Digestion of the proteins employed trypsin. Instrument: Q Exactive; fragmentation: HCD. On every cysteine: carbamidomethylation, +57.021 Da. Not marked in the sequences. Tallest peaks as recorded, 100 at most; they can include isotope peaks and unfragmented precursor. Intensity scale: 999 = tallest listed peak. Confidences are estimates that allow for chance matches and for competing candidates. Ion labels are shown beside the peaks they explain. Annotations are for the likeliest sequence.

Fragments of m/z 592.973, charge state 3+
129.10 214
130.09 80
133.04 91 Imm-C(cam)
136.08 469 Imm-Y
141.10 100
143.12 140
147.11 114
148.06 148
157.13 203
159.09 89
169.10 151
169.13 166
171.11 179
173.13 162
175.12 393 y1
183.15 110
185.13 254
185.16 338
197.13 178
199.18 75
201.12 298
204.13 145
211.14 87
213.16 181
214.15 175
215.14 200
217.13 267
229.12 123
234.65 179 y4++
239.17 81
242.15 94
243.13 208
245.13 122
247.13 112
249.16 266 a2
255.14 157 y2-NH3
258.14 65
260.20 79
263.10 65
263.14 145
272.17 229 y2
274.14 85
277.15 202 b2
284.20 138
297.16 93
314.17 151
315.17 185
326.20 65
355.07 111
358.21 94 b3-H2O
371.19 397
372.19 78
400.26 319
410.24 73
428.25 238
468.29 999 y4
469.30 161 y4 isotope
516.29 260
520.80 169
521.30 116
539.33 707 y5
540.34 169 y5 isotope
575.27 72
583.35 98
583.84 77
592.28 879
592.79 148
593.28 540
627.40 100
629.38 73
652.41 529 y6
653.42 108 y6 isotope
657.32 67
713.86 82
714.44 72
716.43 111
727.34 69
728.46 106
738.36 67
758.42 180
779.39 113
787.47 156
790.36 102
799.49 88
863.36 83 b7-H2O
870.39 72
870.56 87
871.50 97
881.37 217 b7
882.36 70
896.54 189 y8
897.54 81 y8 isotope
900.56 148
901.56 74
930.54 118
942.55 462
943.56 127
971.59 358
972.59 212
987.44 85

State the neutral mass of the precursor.
Take the m/z, subtract 1.00728, multiply what remains by 3, and you get 1775.897 Da.

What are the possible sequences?
YLVETDCPFLAPVPR
Match probability: 99%

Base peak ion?
Ion y4 is the peak at m/z 468.29: the last 4 residues (PVPR), charge 1+.